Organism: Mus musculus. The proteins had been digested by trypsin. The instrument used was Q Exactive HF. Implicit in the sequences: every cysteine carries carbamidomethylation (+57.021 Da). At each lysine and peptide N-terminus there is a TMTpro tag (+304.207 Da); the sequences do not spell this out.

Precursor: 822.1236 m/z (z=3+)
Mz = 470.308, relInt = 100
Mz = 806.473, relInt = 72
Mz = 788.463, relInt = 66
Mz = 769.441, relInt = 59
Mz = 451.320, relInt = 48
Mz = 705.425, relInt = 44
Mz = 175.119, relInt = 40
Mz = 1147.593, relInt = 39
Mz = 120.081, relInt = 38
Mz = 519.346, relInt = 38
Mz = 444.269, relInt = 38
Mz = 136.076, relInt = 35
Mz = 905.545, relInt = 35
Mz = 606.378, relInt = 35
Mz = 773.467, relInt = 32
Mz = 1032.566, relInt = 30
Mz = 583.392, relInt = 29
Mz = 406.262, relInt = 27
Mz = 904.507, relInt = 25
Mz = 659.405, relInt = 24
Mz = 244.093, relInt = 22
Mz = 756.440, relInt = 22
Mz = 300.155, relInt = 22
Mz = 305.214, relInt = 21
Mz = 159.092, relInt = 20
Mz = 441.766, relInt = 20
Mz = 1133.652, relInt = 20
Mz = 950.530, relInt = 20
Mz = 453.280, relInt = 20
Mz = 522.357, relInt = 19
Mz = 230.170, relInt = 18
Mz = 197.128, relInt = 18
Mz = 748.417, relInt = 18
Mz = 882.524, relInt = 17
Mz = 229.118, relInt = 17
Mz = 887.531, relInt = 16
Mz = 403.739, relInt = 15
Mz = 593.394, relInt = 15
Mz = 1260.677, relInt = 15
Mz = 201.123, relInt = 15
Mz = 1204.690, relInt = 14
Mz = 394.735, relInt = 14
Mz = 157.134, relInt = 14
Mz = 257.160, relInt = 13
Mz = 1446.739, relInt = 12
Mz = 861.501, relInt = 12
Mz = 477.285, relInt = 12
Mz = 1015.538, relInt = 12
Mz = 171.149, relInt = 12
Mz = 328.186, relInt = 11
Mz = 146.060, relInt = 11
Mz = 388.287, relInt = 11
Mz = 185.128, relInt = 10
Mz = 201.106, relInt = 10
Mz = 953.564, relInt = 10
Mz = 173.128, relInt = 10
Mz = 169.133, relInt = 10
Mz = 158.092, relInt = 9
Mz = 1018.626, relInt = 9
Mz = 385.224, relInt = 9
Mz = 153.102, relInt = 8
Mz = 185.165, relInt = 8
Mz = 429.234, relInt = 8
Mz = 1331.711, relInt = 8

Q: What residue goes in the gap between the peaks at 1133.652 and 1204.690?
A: Measured gap 71.038 versus residue mass 71.037: a match to alanine (A).

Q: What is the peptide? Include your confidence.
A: TLWTVLDAIDQMW(kyn)LPVVR
Est. probability: 90%
Other candidates: none close

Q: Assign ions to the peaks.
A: 157.134 AI-28 internal; 158.092 y(1)-17; 159.092 immonium W; 169.133 PV-28 internal; 173.128 TV-28 internal; 175.119 y(1); 185.128 AI internal; 197.128 PV internal; 201.123 TV internal; 229.118 LD internal; 244.093 DQ internal; 257.160 y(2)-17; 300.155 LDA internal; 305.214 tag ion; 328.186 VLD internal; 406.262 b(1); 429.234 TVLD internal; 453.280 y(4)-17; 470.308 y(4); 519.346 b(2); 583.392 y(5); 705.425 b(3); 756.440 y(6)-17; 773.467 y(6); 788.463 b(4)-18; 806.473 b(4); 887.531 b(5)-18; 904.507 y(7); 905.545 b(5); 1015.538 y(8)-17; 1018.626 b(6); 1032.566 y(8); 1133.652 b(7); 1147.593 y(9); 1204.690 b(8); 1260.677 y(10); 1331.711 y(11); 1446.739 y(12)

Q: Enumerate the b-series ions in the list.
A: b1, b2, b3, b4, b5, b6, b7 and b8.